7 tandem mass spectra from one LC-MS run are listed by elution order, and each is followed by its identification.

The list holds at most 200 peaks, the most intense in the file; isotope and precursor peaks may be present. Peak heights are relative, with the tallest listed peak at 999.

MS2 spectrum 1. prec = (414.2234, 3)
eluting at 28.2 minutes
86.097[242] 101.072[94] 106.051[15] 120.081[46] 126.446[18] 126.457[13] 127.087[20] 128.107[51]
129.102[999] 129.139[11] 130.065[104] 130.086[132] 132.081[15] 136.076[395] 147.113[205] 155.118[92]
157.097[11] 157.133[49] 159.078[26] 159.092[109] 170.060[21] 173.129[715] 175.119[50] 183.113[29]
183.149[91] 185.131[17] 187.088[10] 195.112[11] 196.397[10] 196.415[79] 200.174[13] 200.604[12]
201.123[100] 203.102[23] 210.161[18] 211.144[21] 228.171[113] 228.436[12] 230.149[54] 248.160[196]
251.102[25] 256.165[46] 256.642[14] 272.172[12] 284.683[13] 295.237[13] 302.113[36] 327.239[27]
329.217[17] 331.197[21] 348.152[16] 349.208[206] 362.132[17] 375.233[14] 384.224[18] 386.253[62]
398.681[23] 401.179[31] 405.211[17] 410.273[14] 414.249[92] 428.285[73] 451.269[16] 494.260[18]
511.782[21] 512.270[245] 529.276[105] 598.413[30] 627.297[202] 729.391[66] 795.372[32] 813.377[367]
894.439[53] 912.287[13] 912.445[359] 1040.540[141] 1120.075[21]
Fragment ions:
* 129.102 = y(1)-H2O+
* 130.086 = y(1)-NH3+
* 136.076 = immonium Y
* 147.113 = y(1)+
* 159.092 = immonium W
* 173.129 = a(2)+
* 183.113 = b(2)-H2O+
* 200.174 = internal-VK-CO
* 201.123 = b(2)+
* 203.102 = internal-TT
* 228.171 = internal-VK
* 230.149 = y(2)-H2O+
* 248.160 = y(2)+
* 256.642 = y(4)++
* 302.113 = internal-WD
* 327.239 = internal-VKV
* 329.217 = b(3)+
* 331.197 = y(3)-H2O+
* 349.208 = y(3)+
* 398.681 = y(6)-NH3++
* 401.179 = internal-VWD
* 410.273 = b(4)-H2O+
* 414.249 = internal-KVW
* 428.285 = b(4)+
* 494.260 = y(4)-H2O+
* 512.270 = y(4)+
* 529.276 = internal-KVWD
* 627.297 = y(5)+
* 729.391 = b(6)+
* 795.372 = y(6)-H2O+
* 813.377 = y(6)+
* 894.439 = y(7)-H2O+
* 912.445 = y(7)+
* 1040.540 = y(8)+
Top candidate: TVKVWDYTTK
Reliability: 99%
Error: -1.3 ppm
Bonds covered: 8 of 9
Organism: Sordaria macrospora

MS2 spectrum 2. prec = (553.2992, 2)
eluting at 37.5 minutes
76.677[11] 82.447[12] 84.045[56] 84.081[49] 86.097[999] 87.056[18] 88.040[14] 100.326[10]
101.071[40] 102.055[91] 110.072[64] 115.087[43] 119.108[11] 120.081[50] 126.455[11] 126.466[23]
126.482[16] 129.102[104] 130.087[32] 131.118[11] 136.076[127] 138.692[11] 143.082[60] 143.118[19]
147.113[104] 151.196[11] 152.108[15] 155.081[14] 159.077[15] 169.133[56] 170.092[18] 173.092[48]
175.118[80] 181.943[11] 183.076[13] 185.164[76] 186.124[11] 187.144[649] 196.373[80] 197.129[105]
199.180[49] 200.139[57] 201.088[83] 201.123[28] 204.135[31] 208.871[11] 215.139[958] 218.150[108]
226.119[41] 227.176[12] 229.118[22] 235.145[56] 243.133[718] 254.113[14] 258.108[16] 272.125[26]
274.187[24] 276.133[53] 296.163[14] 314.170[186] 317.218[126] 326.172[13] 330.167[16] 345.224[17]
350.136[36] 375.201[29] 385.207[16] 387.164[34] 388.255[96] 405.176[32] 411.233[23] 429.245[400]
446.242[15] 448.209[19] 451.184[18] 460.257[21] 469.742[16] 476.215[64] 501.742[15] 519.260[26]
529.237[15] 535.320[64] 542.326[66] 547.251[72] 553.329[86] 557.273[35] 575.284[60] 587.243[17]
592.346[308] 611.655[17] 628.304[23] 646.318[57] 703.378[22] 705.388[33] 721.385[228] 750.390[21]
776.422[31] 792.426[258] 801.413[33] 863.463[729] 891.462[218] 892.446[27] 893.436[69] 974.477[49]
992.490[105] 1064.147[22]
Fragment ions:
* 84.045 = immonium E-H2O
* 84.081 = immonium K-NH3
* 86.097 = immonium L/I
* 102.055 = immonium E
* 115.087 = internal-AA-CO
* 120.081 = immonium F
* 129.102 = y(1)-H2O+
* 130.087 = y(1)-NH3+
* 143.082 = internal-AA
* 147.113 = y(1)+
* 173.092 = internal-EA-CO
* 183.076 = internal-EA-H2O
* 200.139 = y(2)-H2O+
* 201.088 = internal-EA
* 201.123 = y(2)-NH3+
* 215.139 = a(2)+
* 218.150 = y(2)+
* 243.133 = b(2)+
* 254.113 = internal-EAA-H2O
* 258.108 = internal-AEG
* 272.125 = internal-EAA
* 276.133 = internal-GFA
* 296.163 = b(3)-H2O+
* 314.170 = b(3)+
* 317.218 = y(3)+
* 375.201 = internal-GFAV
* 385.207 = b(4)+
* 388.255 = y(4)+
* 405.176 = internal-AEGF
* 535.320 = y(5)+
* 592.346 = y(6)+
* 703.378 = y(7)-H2O+
* 721.385 = y(7)+
* 792.426 = y(8)+
* 863.463 = y(9)+
* 992.490 = y(10)+
Top candidate: LEAAEGFAVAK
Reliability: 99%
Error: +2.1 ppm
Bonds covered: 10 of 10
Organism: Sordaria macrospora
Likely also present: TIDAYLPQGK (2+), giving y(2)+ 204.135, b(3)+ 330.167, y(4)+ 429.245, y(5)+ 542.326, y(6)+ 705.388

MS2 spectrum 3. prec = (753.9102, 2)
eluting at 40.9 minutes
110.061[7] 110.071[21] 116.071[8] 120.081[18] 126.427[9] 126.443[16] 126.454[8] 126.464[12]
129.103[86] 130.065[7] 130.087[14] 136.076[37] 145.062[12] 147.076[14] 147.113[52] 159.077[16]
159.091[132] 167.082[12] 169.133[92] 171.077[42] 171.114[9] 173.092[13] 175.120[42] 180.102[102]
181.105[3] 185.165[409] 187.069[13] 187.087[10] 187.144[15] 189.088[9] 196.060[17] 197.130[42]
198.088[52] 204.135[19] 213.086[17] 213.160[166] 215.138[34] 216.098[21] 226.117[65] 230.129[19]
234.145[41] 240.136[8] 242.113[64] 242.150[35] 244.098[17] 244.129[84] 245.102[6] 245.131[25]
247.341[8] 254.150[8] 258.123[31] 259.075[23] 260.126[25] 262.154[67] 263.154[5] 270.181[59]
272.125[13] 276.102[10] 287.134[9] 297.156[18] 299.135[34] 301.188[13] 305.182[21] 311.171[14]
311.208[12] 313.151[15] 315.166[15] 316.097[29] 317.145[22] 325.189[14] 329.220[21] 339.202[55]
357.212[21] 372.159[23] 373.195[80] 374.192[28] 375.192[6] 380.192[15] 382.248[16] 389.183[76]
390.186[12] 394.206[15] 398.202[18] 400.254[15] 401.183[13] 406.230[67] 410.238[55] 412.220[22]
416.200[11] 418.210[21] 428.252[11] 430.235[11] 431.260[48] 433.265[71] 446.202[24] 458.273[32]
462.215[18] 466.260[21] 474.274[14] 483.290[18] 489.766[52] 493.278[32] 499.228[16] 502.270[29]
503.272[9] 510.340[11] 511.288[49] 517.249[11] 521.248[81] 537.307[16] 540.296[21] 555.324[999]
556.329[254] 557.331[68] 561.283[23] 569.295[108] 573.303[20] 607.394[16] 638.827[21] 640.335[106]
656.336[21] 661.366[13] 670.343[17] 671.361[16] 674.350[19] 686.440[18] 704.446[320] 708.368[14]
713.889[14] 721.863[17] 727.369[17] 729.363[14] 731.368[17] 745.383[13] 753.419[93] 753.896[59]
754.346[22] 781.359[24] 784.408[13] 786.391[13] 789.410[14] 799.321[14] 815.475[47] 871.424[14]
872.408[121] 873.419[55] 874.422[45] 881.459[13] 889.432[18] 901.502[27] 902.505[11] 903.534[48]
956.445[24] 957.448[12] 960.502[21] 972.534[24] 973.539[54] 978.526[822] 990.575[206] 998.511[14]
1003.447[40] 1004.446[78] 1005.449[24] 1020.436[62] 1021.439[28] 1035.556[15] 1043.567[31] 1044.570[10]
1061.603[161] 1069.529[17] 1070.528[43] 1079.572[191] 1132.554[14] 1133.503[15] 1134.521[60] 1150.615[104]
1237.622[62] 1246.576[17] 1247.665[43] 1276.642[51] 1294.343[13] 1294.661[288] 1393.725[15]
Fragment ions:
* 110.071 = immonium H
* 129.103 = y(1)-H2O+
* 130.087 = y(1)-NH3+
* 147.113 = y(1)+
* 159.091 = immonium W
* 171.077 = b(2)-H2O+
* 189.088 = b(2)+
* 242.113 = b(3)-H2O+
* 260.126 = b(3)+
* 418.210 = a(4)+
* 446.202 = b(4)+
* 499.228 = b(5)-H2O+
* 510.340 = y(4)+
* 517.249 = b(5)+
* 607.394 = y(5)+
* 704.446 = y(6)+
* 745.383 = parent-NH3++
* 815.475 = y(7)-NH3+
* 903.534 = y(8)+
* 973.539 = y(9)-NH3+
* 990.575 = y(9)+
* 1061.603 = y(10)+
* 1134.521 = b(11)+
* 1247.665 = y(11)+
Top candidate: TSAWASAQPPHLLK
Reliability: 99%
Error: +4.5 ppm
Bonds covered: 10 of 13
Organism: Sordaria macrospora
Likely also present: LM(+15.99)QLMSDDPPVSR (2+), giving y(1)+ 175.120, b(3)+ 389.183, y(4)+ 458.273, b(4)+ 502.270, y(5)+ 555.324, y(8)+ 872.408, y(9)+ 1003.447

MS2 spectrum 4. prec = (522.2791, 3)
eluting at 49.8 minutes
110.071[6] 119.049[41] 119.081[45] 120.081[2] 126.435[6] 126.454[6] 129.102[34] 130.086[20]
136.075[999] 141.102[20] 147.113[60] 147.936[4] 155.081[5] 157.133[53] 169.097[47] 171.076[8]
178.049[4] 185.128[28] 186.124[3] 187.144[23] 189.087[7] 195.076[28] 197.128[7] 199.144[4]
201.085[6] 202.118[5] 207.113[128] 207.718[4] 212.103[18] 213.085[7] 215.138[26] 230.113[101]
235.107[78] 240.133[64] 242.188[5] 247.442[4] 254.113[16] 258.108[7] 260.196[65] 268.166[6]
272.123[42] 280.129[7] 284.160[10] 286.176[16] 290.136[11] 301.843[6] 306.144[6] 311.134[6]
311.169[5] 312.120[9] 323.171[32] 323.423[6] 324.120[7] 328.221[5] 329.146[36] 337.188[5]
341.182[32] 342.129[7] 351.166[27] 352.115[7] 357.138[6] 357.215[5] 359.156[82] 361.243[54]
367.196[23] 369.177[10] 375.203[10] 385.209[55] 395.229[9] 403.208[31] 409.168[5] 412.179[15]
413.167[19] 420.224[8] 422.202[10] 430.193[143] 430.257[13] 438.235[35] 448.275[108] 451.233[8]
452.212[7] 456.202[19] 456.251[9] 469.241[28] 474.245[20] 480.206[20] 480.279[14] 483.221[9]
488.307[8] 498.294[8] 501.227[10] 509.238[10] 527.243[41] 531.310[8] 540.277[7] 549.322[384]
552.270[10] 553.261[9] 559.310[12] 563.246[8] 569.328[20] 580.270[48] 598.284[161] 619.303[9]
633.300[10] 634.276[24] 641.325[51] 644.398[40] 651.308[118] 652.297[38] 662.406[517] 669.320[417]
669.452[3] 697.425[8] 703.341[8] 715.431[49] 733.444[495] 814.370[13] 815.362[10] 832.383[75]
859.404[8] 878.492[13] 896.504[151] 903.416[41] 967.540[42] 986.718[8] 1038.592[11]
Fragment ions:
* 129.102 = y(1)-H2O+
* 130.086 = y(1)-NH3+
* 136.075 = immonium Y
* 141.102 = internal-AP-CO
* 147.113 = y(1)+
* 157.133 = internal-AL-CO
* 169.097 = internal-AP
* 171.076 = internal-TS-H2O
* 185.128 = internal-AL
* 187.144 = internal-LT-CO
* 189.087 = internal-TS
* 197.128 = internal-LT-H2O
* 201.085 = internal-EA
* 202.118 = a(2)+
* 207.113 = internal-AY-CO
* 212.103 = b(2)-H2O+
* 213.085 = b(2)-NH3+
* 215.138 = internal-LT
* 230.113 = b(2)+
* 235.107 = internal-AY
* 240.133 = internal-APA
* 242.188 = y(2)-H2O+
* 258.108 = internal-QE
* 260.196 = y(2)+
* 268.166 = internal-ALT-H2O
* 272.123 = internal-TST-H2O
* 286.176 = internal-ALT
* 290.136 = internal-TST
* 306.144 = internal-AAY
* 311.134 = internal-QEA-H2O
* 311.169 = internal-APAA
* 329.146 = internal-QEA
* 342.129 = b(3)-NH3+
* 359.156 = b(3)+
* 361.243 = y(3)+
* 369.177 = internal-EAPA
* 412.179 = b(4)-H2O+
* 413.167 = b(4)-NH3+
* 430.193 = b(4)+
* 448.275 = y(4)+
* 509.238 = b(5)-H2O+
* 527.243 = b(5)+
* 531.310 = y(5)-H2O+
* 549.322 = y(5)+
* 559.310 = y(11)-H2O++
* 580.270 = b(6)-H2O+
* 598.284 = b(6)+
* 641.325 = a(7)+
* 644.398 = y(6)-H2O+
* 651.308 = b(7)-H2O+
* 652.297 = b(7)-NH3+
* 662.406 = y(6)+
* 669.320 = b(7)+
* 715.431 = y(7)-H2O+
* 733.444 = y(7)+
* 814.370 = b(8)-H2O+
* 815.362 = b(8)-NH3+
* 832.383 = b(8)+
* 878.492 = y(8)-H2O+
* 896.504 = y(8)+
* 903.416 = b(9)+
* 967.540 = y(9)+
* 1038.592 = y(10)+
Top candidate: TQEAPAAYALTSTIK
Reliability: 99%
Error: +0.7 ppm
Bonds covered: 13 of 14
Organism: Sordaria macrospora

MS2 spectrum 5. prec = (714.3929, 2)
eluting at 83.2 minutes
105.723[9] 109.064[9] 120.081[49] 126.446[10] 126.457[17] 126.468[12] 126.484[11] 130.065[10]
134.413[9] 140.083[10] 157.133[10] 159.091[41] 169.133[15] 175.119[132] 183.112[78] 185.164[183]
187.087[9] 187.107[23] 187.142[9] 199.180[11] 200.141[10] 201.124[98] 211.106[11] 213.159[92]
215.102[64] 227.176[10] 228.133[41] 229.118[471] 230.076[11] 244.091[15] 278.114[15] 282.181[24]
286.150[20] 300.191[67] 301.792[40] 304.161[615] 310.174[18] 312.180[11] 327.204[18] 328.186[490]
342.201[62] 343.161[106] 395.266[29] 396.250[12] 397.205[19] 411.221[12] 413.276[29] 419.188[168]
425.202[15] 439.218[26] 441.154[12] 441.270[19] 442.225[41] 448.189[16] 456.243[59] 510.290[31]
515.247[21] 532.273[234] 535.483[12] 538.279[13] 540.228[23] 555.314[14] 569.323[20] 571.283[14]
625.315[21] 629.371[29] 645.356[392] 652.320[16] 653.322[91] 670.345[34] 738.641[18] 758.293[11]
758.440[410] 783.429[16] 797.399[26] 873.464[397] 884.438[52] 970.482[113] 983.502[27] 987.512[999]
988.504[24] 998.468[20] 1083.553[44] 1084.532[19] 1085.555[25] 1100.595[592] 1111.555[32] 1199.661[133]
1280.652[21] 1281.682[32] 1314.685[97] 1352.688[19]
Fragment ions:
* 175.119 = y(1)+
* 201.124 = a(2)+
* 211.106 = b(2)-H2O+
* 228.133 = internal-LGG
* 229.118 = b(2)+
* 300.191 = a(3)+
* 310.174 = b(3)-H2O+
* 327.204 = internal-VLGG
* 328.186 = b(3)+
* 413.276 = a(4)+
* 441.270 = b(4)+
* 555.314 = b(6)+
* 873.464 = y(6)+
* 970.482 = y(8)-NH3+
* 987.512 = y(8)+
* 1100.595 = y(9)+
* 1199.661 = y(10)+
Top candidate: DLVLGGHYEIRR
Reliability: 90%
Error: +2.2 ppm
Bonds covered: 5 of 11
Organism: Sordaria macrospora
Likely also present: LVENFWAPVTVSWGLEHR (3+), giving b(2)+ 213.159, y(2)+ 312.180, b(3)+ 342.201, b(4)+ 456.243, y(6)+ 797.399, y(7)+ 884.438, y(8)+ 983.502

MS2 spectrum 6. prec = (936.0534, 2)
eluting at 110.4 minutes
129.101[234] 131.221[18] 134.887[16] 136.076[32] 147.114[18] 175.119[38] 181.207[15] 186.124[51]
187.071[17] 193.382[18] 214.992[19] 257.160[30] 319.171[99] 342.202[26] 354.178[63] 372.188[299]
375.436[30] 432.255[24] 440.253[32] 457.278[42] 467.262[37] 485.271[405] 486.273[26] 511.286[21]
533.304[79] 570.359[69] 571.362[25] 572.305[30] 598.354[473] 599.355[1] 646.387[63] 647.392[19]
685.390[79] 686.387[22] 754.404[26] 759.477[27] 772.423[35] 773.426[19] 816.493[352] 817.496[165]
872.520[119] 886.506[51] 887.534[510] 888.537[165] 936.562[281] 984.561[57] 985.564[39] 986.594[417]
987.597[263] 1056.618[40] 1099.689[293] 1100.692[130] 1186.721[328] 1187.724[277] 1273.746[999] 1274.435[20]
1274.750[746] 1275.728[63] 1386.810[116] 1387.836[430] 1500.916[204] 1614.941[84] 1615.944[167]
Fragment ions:
* 175.119 = y(1)+
* 186.124 = internal-GK
* 257.160 = b(3)+
* 319.171 = y(3)+
* 342.202 = internal-DLI
* 354.178 = b(4)-H2O+
* 372.188 = b(4)+
* 432.255 = y(4)+
* 457.278 = a(5)+
* 467.262 = b(5)-H2O+
* 485.271 = b(5)+
* 486.273 = b(5)+ isotope
* 533.304 = y(5)+
* 570.359 = a(6)+
* 571.362 = a(6)+ isotope
* 598.354 = b(6)+
* 599.355 = b(6)+ isotope
* 646.387 = y(6)+
* 647.392 = y(6)+ isotope
* 685.390 = b(7)+
* 754.404 = b(8)-H2O+
* 759.477 = y(7)+
* 772.423 = b(8)+
* 773.426 = b(8)+ isotope
* 816.493 = y(8)+
* 817.496 = y(8)+ isotope
* 887.534 = y(9)+
* 888.537 = y(9)+ isotope
* 984.561 = b(10)+
* 985.564 = b(10)+ isotope
* 986.594 = y(10)+
* 987.597 = y(10)+ isotope
* 1099.689 = y(11)+
* 1100.692 = y(11)+ isotope
* 1186.721 = y(12)+
* 1187.724 = y(12)+ isotope
* 1273.746 = y(13)+
* 1274.750 = y(13)+ isotope
* 1386.810 = y(14)+
* 1614.941 = y(16)+
Top candidate: AGKDLISSLVAGLLTIGSR
Reliability: 99%
Error: +1.9 ppm
Bonds covered: 15 of 18
Organism: Sordaria macrospora

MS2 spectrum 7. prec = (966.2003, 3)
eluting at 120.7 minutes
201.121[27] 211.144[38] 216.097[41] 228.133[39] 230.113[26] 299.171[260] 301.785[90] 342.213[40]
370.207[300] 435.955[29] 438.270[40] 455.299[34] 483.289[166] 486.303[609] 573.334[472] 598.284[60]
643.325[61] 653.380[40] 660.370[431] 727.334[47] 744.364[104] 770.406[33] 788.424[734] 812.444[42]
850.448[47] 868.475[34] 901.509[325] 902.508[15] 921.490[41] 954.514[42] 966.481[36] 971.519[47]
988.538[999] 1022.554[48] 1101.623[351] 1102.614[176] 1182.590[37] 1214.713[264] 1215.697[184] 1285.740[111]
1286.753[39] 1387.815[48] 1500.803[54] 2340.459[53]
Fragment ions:
* 201.121 = internal-IS
* 211.144 = internal-PL
* 216.097 = internal-NT
* 228.133 = internal-LN
* 299.171 = b(3)+
* 342.213 = a(4)+
* 370.207 = b(4)+
* 455.299 = a(5)+
* 483.289 = b(5)+
* 486.303 = y(4)+
* 573.334 = y(5)+
* 643.325 = b(6)+
* 660.370 = y(6)+
* 727.334 = b(7)-NH3+
* 744.364 = b(7)+
* 770.406 = y(7)-H2O+
* 788.424 = y(7)+
* 901.509 = y(8)+
* 902.508 = y(8)+ isotope
* 954.514 = b(9)+
* 971.519 = y(9)-NH3+
* 988.538 = y(9)+
* 1101.623 = y(10)+
* 1214.713 = y(11)+
* 1285.740 = y(12)+
* 1286.753 = y(12)+ isotope
Top candidate: ALNALC(+57.02)TPLISELNTALLSLQSSPTIR
Reliability: 99%
Error: +1.8 ppm
Bonds covered: 15 of 26
Organism: Sordaria macrospora

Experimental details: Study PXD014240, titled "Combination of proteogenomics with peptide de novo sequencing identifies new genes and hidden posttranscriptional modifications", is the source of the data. In terms of species, the sample is from Sordaria macrospora. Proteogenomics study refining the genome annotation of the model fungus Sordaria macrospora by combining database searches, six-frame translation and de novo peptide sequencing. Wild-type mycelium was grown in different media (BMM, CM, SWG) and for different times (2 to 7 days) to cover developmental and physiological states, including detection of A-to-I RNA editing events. Experimental condition: strain: R19027 (wild type); genotype: wild type; genome: PRJNA391581; material: mycelium; time: 7 days; medium: BMM liquid medium; method: trypsin digestion, pH 8. Cleaved with trypsin.